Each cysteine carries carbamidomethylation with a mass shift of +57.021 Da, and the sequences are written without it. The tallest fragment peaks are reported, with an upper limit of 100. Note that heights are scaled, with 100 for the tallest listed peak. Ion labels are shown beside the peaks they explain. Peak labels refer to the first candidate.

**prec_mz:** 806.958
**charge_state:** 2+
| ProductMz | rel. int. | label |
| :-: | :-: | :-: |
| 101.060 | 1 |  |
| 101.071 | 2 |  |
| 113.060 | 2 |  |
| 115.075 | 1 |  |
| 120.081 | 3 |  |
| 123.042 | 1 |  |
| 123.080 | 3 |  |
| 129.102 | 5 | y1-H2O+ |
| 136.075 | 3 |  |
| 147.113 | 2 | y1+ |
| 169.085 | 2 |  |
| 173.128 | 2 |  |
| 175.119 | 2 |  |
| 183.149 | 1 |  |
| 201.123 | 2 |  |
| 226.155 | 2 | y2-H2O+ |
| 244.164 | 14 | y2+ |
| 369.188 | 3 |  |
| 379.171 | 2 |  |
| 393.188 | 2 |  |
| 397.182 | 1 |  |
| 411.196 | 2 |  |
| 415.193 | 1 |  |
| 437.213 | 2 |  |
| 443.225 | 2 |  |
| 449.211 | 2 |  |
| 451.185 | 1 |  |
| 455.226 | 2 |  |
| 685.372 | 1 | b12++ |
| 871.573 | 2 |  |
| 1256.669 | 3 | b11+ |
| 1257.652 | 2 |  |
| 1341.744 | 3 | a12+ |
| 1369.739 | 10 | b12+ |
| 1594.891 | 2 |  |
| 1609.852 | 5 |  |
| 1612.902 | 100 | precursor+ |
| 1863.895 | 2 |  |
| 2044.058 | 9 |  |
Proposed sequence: (+42.01)-MLRVIVESATNIPK
Match confidence: about even
Precursor neutral mass: 1611.901 Da

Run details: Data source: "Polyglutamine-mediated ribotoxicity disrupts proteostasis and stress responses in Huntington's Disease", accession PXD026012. Species listed for the study: Homo sapiens and Mus musculus. Experimental condition: method: HCD, Orbitrap MS/MS peak list (MaxQuant). For digestion, trypsin was used. The software merged each recognised isotope cluster into one peak at charge 1.